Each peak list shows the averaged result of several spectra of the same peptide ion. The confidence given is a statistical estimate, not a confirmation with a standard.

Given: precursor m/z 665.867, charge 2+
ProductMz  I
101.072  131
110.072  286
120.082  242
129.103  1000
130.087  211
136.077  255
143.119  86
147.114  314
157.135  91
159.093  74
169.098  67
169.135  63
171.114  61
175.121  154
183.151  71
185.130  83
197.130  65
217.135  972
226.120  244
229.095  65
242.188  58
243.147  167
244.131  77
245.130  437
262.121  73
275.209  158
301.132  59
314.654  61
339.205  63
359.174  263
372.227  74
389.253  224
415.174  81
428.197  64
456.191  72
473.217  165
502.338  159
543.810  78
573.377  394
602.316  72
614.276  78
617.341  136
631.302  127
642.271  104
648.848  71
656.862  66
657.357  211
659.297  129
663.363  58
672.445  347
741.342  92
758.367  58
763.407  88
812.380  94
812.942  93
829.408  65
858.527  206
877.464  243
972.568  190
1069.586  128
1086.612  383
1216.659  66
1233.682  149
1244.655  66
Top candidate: PFNNWVALNKK
Probability: 99%
Mods: none | Chemical formula: C63H95N17O15 | Calculated monoisotopic mass: 1329.7194 Da | Explained intensity: 77% | Backbone bonds with an ion: 10 of 10 | Organism: Escherichia coli
Ion assignments:
129.103	y1-H2O
217.135	a2
245.130	b2
573.377	y5
1086.612	y9
672.445	y6
147.114	y1
359.174	b3
120.082	F immonium
389.253	y3
130.087	y1-NH3
657.357	precursor-NH3²⁺
858.527	y7
972.568	y8
243.147	internal-NK
473.217	b4
502.338	y4
275.209	y2
1233.682	y10
617.341	y10²⁺
659.297	b5
1069.586	y9-NH3
631.302	a5
642.271	b5-NH3
812.380	b7-NH3
741.342	b6-NH3
157.135	internal-AL-CO
143.119	internal-VA-CO
185.130	internal-AL
415.174	internal-NNW
543.810	y9²⁺
372.227	y3-NH3
159.093	W immonium
262.121	internal-FN
456.191	b4-NH3
1216.659	y10-NH3
656.862	precursor-H2O²⁺
829.408	b7
229.095	internal-NN
171.114	internal-VA
301.132	internal-NW
758.367	b6

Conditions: Sample origin: Escherichia coli. These are HCD spectra.